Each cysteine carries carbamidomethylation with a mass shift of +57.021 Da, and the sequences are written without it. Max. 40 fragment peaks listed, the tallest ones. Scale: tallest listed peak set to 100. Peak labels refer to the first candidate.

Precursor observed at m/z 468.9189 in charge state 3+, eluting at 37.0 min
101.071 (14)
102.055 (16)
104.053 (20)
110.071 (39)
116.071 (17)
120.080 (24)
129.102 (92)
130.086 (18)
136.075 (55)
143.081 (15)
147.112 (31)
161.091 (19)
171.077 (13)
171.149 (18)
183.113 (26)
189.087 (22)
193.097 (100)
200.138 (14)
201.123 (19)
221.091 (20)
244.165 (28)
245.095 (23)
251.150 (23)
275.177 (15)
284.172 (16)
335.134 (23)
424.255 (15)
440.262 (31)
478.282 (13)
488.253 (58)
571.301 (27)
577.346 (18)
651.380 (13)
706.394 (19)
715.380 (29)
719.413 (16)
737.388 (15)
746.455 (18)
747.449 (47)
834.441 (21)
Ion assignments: {"y1 +K": 147.112, "y2 +H": 284.172, "y4 +GV": 440.262, "y5 +M": 571.301, "b5": 478.282, "b6 +V": 577.346, "b7 +E": 706.394, "b8 +Q": 834.441, "y1-NH3": 130.086, "a2": 129.102, "immonium Q": 101.071, "immonium E": 102.055, "immonium M": 104.053, "immonium H": 110.071}
Candidates, best first:
- GVLHAVEQMGVHK (near certain, 99%)
Monoisotopic mass: 1403.7344 Da | Precursor mass error: +0.4 ppm | Share of listed intensity explained: 35% | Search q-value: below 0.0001 | Source protein: Uncharacterized protein (A0A7M7H3I1) | Residues: 156-168 | Organism: Nasonia vitripennis | Precursor neutral mass: 1403.735 Da | Order not shown by the fragments: G1-A5, G10-V11

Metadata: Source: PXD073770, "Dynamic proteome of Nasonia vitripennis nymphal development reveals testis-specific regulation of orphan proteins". Origin (species): Nasonia vitripennis. The enzyme used for digestion was trypsin. Tandem mass spectra were obtained on Q Exactive HF.